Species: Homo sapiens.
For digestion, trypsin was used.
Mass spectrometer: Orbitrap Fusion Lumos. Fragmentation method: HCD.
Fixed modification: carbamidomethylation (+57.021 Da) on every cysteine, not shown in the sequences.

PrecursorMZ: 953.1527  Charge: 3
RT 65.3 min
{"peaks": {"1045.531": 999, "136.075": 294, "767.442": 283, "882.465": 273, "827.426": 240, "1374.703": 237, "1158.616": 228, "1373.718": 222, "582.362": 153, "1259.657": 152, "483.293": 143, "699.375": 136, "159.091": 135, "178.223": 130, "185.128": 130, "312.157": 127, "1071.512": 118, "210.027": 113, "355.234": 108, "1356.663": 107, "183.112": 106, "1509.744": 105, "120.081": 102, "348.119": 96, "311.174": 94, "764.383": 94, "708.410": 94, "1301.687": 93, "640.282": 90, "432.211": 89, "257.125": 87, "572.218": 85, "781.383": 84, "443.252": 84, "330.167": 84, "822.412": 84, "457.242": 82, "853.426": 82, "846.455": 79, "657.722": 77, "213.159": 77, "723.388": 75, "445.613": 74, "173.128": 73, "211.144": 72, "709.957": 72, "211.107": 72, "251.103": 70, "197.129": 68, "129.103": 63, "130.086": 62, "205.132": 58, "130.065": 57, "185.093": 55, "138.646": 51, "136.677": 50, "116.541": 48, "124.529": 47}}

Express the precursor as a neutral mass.
Subtract 1.00728 from the m/z and multiply the result by 3: 2856.436 Da.

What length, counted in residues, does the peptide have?
The peptide is 25 residues long.

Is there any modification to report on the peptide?
Yes, specifically a heavy SILAC label on R25.

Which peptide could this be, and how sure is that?
- VTELQQQPLCTSVNTIYDNAVQGLR[Label:13C(6)15N(4)] (0.99)

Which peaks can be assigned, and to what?
  136.075 Y immonium
  173.128 a(2)
  183.112 b(2)-H2O
  185.128 y(1)
  211.144 internal-PL
  257.125 internal-QQ
  312.157 b(3)-H2O
  330.167 b(3)
  355.234 y(3)
  443.252 b(4)
  483.293 y(4)
  582.362 y(5)
  699.375 b(6)
  767.442 y(7)
  822.412 y(15)-NH3++
  827.426 b(7)
  882.465 y(8)
  1045.531 y(9)
  1158.616 y(10)
  1259.657 y(11)
  1373.718 y(12)

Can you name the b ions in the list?
b3, b4, b6 and b7.

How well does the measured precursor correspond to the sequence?
Taking 953.1511 as the calculated m/z, the error equals +1.7 ppm.

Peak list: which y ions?
y1, y3, y4, y5, y7, y8, y9, y10, y11 and y12.